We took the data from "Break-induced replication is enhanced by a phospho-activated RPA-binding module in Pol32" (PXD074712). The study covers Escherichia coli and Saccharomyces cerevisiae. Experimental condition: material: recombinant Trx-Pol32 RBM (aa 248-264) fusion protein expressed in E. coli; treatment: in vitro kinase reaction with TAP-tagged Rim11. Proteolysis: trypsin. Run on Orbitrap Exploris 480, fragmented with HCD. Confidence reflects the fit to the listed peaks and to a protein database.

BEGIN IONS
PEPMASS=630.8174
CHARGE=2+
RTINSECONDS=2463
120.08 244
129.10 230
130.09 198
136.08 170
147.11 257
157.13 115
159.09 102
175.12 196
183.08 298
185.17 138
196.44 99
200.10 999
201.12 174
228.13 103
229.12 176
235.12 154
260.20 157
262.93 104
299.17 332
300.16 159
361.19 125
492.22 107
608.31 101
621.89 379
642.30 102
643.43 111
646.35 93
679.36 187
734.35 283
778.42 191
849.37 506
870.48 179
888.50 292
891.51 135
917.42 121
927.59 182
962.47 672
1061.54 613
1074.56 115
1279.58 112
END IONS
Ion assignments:
b2 200.10
y8 962.47
y9 1061.54
y7 849.37
b3 299.17
b2-NH3 183.08
y6 734.35
y1 175.12
internal LD 229.12
internal LD-CO 201.12
y3 361.19
y4 492.22
internal QV 228.13
First choice: AQVLDELMGER (secure)
Mods: none | Monoisotopic mass: 1259.6180 Da | Cleavages seen: 7 of 10 | Protein: Polyribonucleotide nucleotidyltransferase (pnp, Q8X9M3) | Species: Escherichia coli | Peptide ends: one end was not made by the enzyme